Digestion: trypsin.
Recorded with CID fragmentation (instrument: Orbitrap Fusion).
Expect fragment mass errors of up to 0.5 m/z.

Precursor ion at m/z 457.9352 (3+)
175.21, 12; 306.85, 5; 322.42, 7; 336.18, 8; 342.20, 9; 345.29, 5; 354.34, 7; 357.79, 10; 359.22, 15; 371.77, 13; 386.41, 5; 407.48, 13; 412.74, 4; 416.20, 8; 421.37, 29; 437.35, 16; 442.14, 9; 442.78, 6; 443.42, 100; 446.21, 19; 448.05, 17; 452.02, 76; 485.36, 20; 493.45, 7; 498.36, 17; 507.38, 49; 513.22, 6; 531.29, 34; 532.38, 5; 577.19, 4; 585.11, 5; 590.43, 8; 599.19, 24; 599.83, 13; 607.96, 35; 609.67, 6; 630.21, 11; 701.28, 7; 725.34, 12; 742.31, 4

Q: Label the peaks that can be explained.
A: {"y1 +R": 175.21, "y3 +PS": 359.22, "y5 +AT": 531.29, "y6 +V": 630.21, "y7 +A": 701.28, "b1 +(+229.16)-R": 386.41, "b4++ +PST": 336.18, "b5 +A": 742.31, "b5++": 371.77, "b6++ +V": 421.37, "b8++ +AT": 507.38, "b10++ +PS": 599.19, "y6-H2O++": 306.85, "b7-H2O++": 448.05, "b8-H2O++": 498.36, "b10-H2O++": 590.43, "y3-NH3 or y7-H2O++": 342.20, "prec-H2O+++": 452.02, "y5 13C": 532.38}

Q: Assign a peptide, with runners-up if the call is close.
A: (+229.16)-RPSTAVATPSR
Confidence: 0.99